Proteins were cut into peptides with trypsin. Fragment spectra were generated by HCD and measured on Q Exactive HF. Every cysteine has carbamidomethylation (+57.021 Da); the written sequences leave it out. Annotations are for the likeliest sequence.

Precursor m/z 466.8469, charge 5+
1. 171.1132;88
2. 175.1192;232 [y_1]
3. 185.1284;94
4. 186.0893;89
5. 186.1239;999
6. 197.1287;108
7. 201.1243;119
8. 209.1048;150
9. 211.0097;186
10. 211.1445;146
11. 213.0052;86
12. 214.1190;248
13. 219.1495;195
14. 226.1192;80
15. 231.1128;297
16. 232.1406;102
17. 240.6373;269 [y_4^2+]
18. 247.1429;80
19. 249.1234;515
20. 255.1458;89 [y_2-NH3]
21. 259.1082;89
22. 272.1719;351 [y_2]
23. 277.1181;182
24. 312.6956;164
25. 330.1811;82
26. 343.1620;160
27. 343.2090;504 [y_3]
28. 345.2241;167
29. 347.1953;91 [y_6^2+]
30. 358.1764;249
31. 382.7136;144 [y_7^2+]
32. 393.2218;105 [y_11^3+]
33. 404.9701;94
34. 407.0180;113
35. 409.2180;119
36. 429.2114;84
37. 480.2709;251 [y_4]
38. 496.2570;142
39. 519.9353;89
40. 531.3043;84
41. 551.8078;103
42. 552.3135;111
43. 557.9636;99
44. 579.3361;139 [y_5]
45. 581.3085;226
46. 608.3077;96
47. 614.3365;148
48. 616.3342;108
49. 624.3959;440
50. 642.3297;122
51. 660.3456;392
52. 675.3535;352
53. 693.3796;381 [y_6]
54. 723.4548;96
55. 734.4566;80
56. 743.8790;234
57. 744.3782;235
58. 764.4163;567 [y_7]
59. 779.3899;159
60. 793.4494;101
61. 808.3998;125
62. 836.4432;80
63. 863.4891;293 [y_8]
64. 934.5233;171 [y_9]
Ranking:
1. GVEFVALAHNDDKAVANVHAPR: probable, 90%
Formula: C102H160N32O31 | Mass error: +2.3 ppm | Bonds covered: 10 of 21 | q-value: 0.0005